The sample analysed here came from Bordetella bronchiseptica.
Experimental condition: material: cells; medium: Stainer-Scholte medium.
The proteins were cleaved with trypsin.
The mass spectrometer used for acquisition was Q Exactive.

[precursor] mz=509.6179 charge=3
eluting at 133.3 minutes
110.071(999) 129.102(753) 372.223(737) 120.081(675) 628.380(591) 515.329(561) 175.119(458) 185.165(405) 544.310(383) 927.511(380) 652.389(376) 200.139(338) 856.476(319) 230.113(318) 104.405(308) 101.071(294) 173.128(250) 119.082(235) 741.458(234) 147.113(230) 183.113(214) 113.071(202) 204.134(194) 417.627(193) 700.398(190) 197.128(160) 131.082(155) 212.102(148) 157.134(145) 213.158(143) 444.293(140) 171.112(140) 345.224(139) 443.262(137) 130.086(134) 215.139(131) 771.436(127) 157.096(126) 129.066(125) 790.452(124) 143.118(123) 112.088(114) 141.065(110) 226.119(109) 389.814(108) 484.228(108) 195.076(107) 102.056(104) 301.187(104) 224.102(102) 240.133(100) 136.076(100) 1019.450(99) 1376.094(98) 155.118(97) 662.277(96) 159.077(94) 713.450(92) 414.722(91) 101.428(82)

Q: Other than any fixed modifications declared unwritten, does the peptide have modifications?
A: No modification to report.

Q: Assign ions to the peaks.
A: y1 at 175.119, y3 at 345.224, y4 at 444.293, y5 at 515.329, y6 at 652.389, y8 at 856.476, y9 at 927.511, b2 at 159.077, b2-18 at 141.065, a2 at 131.082, imm(Q) at 101.071, imm(H) at 110.071, imm(R-17) at 112.088, imm(F) at 120.081

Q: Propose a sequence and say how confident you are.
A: ASTQVLAGFHAVVAR
P(correct): 99%

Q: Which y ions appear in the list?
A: y1, y3, y4, y5, y6, y8 and y9.

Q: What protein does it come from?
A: 23S rRNA (guanosine-2'-O-)-methyltransferase RlmB (rlmB, Q7WKX5), residues 2 to 16.

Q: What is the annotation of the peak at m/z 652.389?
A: The peak at m/z 652.389 comes from y6, that is, the last 6 residues (HAVVAR), charge 1+.